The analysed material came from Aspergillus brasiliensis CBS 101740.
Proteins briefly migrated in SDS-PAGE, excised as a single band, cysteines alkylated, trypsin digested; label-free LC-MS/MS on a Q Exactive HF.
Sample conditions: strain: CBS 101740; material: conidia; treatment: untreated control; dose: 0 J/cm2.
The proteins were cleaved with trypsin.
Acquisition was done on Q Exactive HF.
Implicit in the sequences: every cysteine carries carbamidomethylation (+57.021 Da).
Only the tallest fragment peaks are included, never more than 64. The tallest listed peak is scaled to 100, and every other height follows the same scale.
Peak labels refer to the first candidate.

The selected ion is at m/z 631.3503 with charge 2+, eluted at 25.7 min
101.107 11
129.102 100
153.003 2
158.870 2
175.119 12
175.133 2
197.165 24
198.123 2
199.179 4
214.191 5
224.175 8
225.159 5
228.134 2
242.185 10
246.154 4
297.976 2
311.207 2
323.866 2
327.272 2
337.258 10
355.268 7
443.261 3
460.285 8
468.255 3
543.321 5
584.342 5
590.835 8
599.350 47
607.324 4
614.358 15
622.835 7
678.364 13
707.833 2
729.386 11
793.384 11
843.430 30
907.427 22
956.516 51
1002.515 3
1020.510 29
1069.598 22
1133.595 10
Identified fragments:
y1: 175.119
y2: 246.154
y4: 460.285
y5: 607.324
y6: 678.364
y7: 793.384
y8: 907.427
y9: 1020.510
y10: 1133.595
b2: 242.185
b3: 355.268
b5: 584.342
y4-NH3: 443.261
y5-CH4SO: 543.321
y6-CH4SO: 614.358
y7-CH4SO: 729.386
y8-CH4SO: 843.430
y9-CH4SO: 956.516
y9-H2O: 1002.515
y10-CH4SO: 1069.598
b2-H2O: 224.175
b2-NH3: 225.159
b3-H2O: 337.258
a1: 101.107
a2: 214.191
a3: 327.272
precursor-CH4SO(2+): 599.350
precursor-NH3(2+): 622.835
Top hit: KLLNDAM[+15.9949]TLAR, 99%
Mods: oxidation on M7
Bonds covered: 9 of 10
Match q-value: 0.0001
Stretches of unproven order: T8-L9